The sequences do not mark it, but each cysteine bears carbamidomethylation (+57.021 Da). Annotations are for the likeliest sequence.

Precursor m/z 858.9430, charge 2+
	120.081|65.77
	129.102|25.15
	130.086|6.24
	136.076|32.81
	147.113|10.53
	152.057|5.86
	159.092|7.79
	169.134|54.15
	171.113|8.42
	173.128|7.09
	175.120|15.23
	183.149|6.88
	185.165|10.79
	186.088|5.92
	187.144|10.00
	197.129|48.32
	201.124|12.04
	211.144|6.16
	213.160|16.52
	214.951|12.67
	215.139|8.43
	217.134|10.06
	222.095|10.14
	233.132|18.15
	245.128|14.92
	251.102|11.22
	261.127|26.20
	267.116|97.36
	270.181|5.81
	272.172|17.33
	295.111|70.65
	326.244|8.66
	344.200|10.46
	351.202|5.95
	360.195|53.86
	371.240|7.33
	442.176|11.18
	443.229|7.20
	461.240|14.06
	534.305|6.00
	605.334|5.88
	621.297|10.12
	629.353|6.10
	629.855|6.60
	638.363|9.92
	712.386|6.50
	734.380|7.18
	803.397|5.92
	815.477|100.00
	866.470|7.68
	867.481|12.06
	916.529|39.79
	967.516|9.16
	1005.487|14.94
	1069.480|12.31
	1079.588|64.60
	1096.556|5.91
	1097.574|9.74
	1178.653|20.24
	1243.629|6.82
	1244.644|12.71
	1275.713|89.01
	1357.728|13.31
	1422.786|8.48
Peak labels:
y1 +R	175.120
y2 +P	272.172
y3 +V	371.240
y4 +Y	534.305
y5 +A	605.334
y7 +PL	815.477
y8 +T	916.529
y9 +Y	1079.588
y10 +V	1178.653
y11 +P	1275.713
y11^2	638.363
y12 +F	1422.786
b2 +MY	295.111
b3 +F	442.176
y11-18^2	629.353
y11-17^2	629.855
a2	267.116
internal-PV-28	169.134
internal-PL-28	183.149
internal-PV	197.129
internal-PL	211.144
internal-FP-28	217.134
internal-FP	245.128
internal-PVY	360.195
internal-PVYT	461.240
imm F	120.081
imm Y	136.076
Peptide call: MYFPVYTPLAYVPR (confident)
Formula: C85H121N17O19S; Theoretical neutral mass: 1715.8745 Da; Mass error: -1.8 ppm; Share of listed intensity explained: 70%; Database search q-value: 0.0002; Protein match: Malic enzyme NAD-binding domain-containing protein (Esi_0061_0053, D8LQY2); Species: Ectocarpus siliculosus; Residues whose order the peaks leave open: M1-Y2, P8-L9

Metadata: The sample material stems from Ectocarpus siliculosus. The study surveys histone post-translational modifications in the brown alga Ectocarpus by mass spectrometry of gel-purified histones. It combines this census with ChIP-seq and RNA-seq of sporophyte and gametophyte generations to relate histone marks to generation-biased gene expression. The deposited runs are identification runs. Sample details: strain: Ec32; material: histones from isolated nuclei; extract: acid-extracted histones, SDS-PAGE gel band, protease digest. The proteins had been digested by trypsin. Fragmentation was carried out by HCD, with Q Exactive HF-X as the instrument.